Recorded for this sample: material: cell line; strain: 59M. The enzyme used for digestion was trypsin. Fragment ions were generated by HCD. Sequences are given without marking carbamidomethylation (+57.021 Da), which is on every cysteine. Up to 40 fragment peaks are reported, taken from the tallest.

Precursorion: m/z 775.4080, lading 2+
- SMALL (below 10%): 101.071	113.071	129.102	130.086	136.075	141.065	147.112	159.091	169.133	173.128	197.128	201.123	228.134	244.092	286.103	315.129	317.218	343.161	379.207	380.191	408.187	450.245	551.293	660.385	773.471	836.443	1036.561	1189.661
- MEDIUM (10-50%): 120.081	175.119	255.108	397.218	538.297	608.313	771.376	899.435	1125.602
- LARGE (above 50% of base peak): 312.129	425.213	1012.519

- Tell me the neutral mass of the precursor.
  (m/z − 1.00728) × 2 = 1548.801 Da.

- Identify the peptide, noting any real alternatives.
  (+43.01)-PNGLILQYGTAGFR
How sure: almost certain, 99%

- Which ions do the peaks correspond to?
  101.071: imm(Q) | 113.071: a1 | 120.081: imm(F) | 136.075: imm(Y) | 141.065: b1 | 175.119: y1 | 255.108: b2 | 312.129: b3 | 379.207: y3 | 397.218: a4 | 408.187: b4-NH3 | 425.213: b4 | 450.245: y4 | 538.297: b5 | 551.293: y5 | 608.313: y6 | 771.376: y7 | 899.435: y8 | 1012.519: y9 | 1125.602: y10

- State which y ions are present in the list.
  y1, y3, y4, y5, y6, y7, y8, y9 and y10.